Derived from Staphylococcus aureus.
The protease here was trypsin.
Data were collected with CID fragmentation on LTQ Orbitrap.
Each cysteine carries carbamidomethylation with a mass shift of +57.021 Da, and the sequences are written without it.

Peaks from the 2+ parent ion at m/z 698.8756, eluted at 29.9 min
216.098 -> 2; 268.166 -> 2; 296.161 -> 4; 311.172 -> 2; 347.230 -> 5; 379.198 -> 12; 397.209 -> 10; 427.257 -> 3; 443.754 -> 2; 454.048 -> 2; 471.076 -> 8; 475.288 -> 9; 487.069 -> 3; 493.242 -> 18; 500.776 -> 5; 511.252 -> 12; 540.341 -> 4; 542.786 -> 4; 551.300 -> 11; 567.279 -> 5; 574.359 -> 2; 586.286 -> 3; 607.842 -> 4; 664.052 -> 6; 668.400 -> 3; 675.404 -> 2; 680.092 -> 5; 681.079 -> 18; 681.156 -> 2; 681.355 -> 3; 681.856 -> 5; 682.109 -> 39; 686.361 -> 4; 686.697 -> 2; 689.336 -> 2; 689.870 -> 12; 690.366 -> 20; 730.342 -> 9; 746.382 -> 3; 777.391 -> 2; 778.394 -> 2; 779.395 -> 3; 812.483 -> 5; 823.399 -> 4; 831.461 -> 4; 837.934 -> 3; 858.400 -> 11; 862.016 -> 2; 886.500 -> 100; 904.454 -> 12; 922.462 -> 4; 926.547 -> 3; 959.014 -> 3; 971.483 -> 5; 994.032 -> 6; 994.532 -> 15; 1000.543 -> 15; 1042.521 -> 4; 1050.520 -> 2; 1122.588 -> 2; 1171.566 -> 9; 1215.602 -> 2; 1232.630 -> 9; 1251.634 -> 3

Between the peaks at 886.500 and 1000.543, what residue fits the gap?
Here the gap is 114.043, a match for asparagine (N) with its residue mass of 114.043.

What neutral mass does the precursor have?
1395.737 Da. Working: subtract the proton mass 1.00728 from the m/z, then multiply by 2.

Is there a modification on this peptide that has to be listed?
Yes. Modification entry: cyclisation to pyroglutamate on the N-terminus.

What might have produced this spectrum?
[Gln->pyro-Glu]-QAITNPNTVQSIK
Match confidence: 99%

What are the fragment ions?
| m/z | ion |
|---|---|
| 886.500 | y8 |
| 690.366 | precursor-NH3 2+ |
| 493.242 | b5-H2O |
| 1000.543 | y9 |
| 689.870 | precursor-H2O 2+ |
| 511.252 | b5 |
| 379.198 | b4-H2O |
| 904.454 | b9-H2O |
| 551.300 | y10 2+ |
| 397.209 | b4 |
| 1232.630 | b12-H2O |
| 475.288 | y4 |
| 347.230 | y3 |
| 500.776 | y9 2+ |
| 296.161 | b3 |
| 607.842 | y11 2+ |
| 922.462 | b9 |
| 542.786 | y10-NH3 2+ |
| 823.399 | b8 |
| 675.404 | y6 |
| 268.166 | a3 |
| 574.359 | y5 |
| 443.754 | y8 2+ |
| 1050.520 | b10 |
| 216.098 | int. TN |

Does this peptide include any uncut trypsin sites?
None were missed.

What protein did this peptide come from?
Chaperone protein DnaK (dnaK, P45554), residues 56 to 68.

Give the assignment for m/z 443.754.
m/z 443.754 is y8 2+: the last 8 residues (PNTVQSIK), charge 2+.

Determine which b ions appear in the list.
b3, b4, b5, b8, b9 and b10.